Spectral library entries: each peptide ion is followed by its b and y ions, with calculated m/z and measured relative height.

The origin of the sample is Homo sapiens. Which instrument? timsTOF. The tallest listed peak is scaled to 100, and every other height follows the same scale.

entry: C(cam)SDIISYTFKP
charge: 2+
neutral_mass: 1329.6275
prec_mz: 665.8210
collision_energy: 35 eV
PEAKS
(363.097, 98.7) b3
(476.181, 93.3) b4
(655.345, 100.0) y5
(676.297, 29.3) b6
(742.377, 70.7) y6
(855.461, 44.0) y7
(968.545, 80.0) y8

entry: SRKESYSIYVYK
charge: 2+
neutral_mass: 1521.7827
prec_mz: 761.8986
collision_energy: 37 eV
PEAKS
(310.176, 100.0) y2
(409.245, 80.7) y3
(572.308, 88.2) y4
(751.373, 8.4) b6
(838.405, 51.3) b7
(951.489, 43.7) b8
(1114.553, 22.7) b9
(1213.621, 15.1) b10

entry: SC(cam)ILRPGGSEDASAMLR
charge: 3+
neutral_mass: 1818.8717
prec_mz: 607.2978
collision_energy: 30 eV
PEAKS
(248.070, 26.9) b2
(361.154, 18.6) b3
(419.243, 14.4) y3
(474.238, 17.2) b4
(490.281, 15.1) y4
(529.258, 12.0) b10 2+
(577.313, 56.2) y5
(586.772, 19.1) b11 2+
(595.777, 32.1) y12 2+
(622.290, 20.3) b12 2+
(630.339, 19.6) b5
(648.350, 10.1) y6
(665.806, 28.3) b13 2+
(673.828, 22.6) y13 2+
(730.370, 41.0) y14 2+
(763.377, 21.5) y7
(786.912, 100.0) y15 2+
(841.435, 15.1) b8
(866.927, 21.0) y16 2+
(892.419, 9.9) y8
(928.467, 5.0) b9
(1036.473, 5.4) y10
(1057.510, 13.2) b10
(1093.494, 11.1) y11
(1172.536, 14.4) b11
(1190.547, 14.9) y12

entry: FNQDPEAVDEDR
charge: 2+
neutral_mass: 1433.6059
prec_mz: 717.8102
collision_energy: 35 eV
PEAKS
(262.119, 50.3) b2
(390.177, 85.7) b3
(419.188, 34.7) y3
(505.204, 100.0) b4
(534.215, 43.5) y4
(633.284, 74.2) y5
(704.321, 31.3) y6
(731.299, 36.1) b6
(802.337, 29.2) b7
(833.364, 27.2) y7
(930.416, 84.4) y8
(1045.443, 26.5) y9
(1173.502, 48.3) y10
(1287.545, 8.2) y11

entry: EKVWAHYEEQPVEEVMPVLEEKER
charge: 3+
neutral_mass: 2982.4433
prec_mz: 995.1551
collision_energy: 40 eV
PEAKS
(258.145, 48.7) b2
(543.293, 100.0) b4
(561.299, 51.4) y4
(565.797, 100.0) y9 2+
(699.328, 78.4) b11 2+
(748.862, 59.5) b12 2+
(803.426, 37.8) y6
(842.435, 51.4) y14 2+
(877.905, 34.2) b14 2+
(927.439, 98.2) b15 2+
(992.959, 73.9) b16 2+
(999.547, 82.0) y8
(1130.587, 46.9) y9
(1229.656, 43.2) y10
(1314.126, 10.8) y21 2+
(1487.741, 44.1) y12

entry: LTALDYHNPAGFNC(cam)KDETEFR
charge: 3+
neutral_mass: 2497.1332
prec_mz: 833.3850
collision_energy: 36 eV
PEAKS
(215.139, 50.5) b2
(286.176, 33.3) b3
(399.260, 39.0) b4
(514.287, 29.1) b5
(542.740, 34.8) y8 2+
(599.761, 19.5) y9 2+
(650.820, 34.3) b12 2+
(673.296, 43.3) y10 2+
(677.350, 33.3) b6
(681.320, 21.9) y5
(785.851, 30.5) y13 2+
(796.347, 39.5) y6
(814.409, 22.9) b7
(842.873, 46.2) y14 2+
(911.402, 38.6) y15 2+
(924.442, 24.8) y7
(928.452, 30.5) b8
(992.934, 100.0) y16 2+
(1050.447, 25.2) y17 2+
(1106.990, 33.8) y18 2+
(1142.508, 27.6) y19 2+
(1193.032, 24.8) y20 2+
(1198.516, 18.6) y9
(1300.632, 13.3) b12

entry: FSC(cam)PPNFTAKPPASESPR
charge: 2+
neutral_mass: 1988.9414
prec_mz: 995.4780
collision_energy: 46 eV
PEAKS
(703.287, 87.1) b6
(743.368, 77.4) y7
(840.421, 93.6) y8
(850.355, 40.3) b7
(968.516, 67.7) y9
(1022.440, 82.3) b9
(1039.553, 100.0) y10

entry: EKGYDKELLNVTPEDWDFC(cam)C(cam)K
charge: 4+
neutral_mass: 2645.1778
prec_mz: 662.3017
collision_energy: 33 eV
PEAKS
(307.143, 53.2) y2
(315.166, 57.0) b3
(458.178, 43.6) y6 2+
(467.174, 100.0) y3
(538.785, 74.4) b9 2+
(593.257, 46.8) b5
(595.806, 46.8) b10 2+
(614.242, 52.6) y4
(628.739, 72.4) y9 2+
(645.340, 39.7) b11 2+
(695.864, 59.6) b12 2+
(728.797, 39.7) y11 2+
(729.269, 85.3) y5
(866.425, 40.4) b15 2+
(915.349, 50.6) y6
(959.465, 60.3) b16 2+
(1256.471, 7.0) y9

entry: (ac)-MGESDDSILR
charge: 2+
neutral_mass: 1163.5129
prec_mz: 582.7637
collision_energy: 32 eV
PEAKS
(231.080, 39.1) b2
(288.203, 46.0) y2
(360.122, 47.8) b3
(401.287, 32.3) y3
(488.319, 41.6) y4
(562.181, 16.1) b5
(603.346, 62.1) y5
(677.208, 46.0) b6
(718.373, 60.3) y6
(764.240, 31.1) b7
(805.405, 100.0) y7
(934.448, 14.9) y8
(991.469, 24.2) y9

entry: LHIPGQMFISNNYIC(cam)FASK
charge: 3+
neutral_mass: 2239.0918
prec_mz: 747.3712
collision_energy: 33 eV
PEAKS
(452.250, 81.8) y4
(518.309, 67.7) b5
(519.284, 78.8) b9 2+
(602.277, 70.7) y10 2+
(612.281, 100.0) y5
(646.367, 60.6) b6
(676.843, 72.7) b12 2+
(725.365, 73.7) y6
(777.408, 35.4) b7
(888.428, 80.8) y7
(924.476, 12.1) b8
(1037.560, 57.6) b9
(1116.514, 64.6) y9
(1124.592, 42.4) b10
(1238.635, 53.5) b11
(1316.630, 22.2) y11

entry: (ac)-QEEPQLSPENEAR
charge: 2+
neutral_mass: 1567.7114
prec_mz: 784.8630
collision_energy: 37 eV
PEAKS
(429.162, 100.0) b3
(489.242, 14.1) y4
(526.214, 19.1) b4
(654.273, 34.8) b5
(915.453, 54.0) y8
(1043.512, 36.0) y9
(1140.564, 44.9) y10